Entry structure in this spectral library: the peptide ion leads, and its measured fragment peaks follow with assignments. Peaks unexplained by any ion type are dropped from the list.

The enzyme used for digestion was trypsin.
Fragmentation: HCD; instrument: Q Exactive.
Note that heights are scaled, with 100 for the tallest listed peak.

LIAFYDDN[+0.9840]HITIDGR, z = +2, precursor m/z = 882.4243
136.08 28 imm Y
175.12 30 y1
199.18 100 a2
227.17 85 b2
232.14 24 y2
298.21 20 b3
561.30 14 y5
733.82 10 y12++
734.33 15 y12++ isotope
769.34 14 y13++
811.44 21 y7
926.47 13 y8
1156.52 13 y10
1319.58 16 y11
Estimated probability: 90%

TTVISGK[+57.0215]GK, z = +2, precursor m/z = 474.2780
72.08 52 imm V
74.06 13 a1
84.08 15 imm K-NH3
86.10 19 imm L/I
129.10 14 y1-H2O
130.09 25 y1-NH3
147.11 9 y1
173.13 12 internal TV-CO
175.11 45 a2
183.11 2 internal TV-H2O
185.09 55 b2-H2O
185.16 24 internal VI-CO
186.12 11 y2-H2O
201.12 12 internal TV
203.10 57 b2
204.13 15 y2
213.16 6 internal VI
240.13 7 internal ISG-H2O
258.14 3 internal ISG
284.16 70 b3-H2O
302.17 21 b3
330.17 3 internal SGK[+57.0215]
373.23 9 y7++
389.25 3 y3
443.26 19 internal ISGK[+57.0215]
446.27 26 y4
515.29 3 y5-H2O
533.30 100 y5
628.37 6 y6-H2O
646.38 91 y6
745.45 64 y7
Estimated probability: 90%

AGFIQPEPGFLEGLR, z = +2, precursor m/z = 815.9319
120.08 28 imm F
175.12 3 y1
227.10 2 internal PE
233.16 4 internal FI-CO
242.15 9 internal IQ
261.16 2 internal FI
276.13 35 b3
288.20 1 y2
318.18 2 internal GFI
345.22 4 y3
361.22 18 a4
389.22 18 b4
444.75 6 y8++
446.24 1 internal GFIQ
474.27 2 y4
499.27 2 b5-H2O
500.25 2 b5-NH3
517.27 9 b5
557.79 3 y10++
587.35 3 y5
612.82 9 y11-H2O++
743.37 2 b7
888.49 22 y8
1017.53 3 y9
1114.58 100 y10
1224.63 1 y11-H2O
1225.62 8 y11-NH3
1242.64 12 y11
Estimated probability: 99%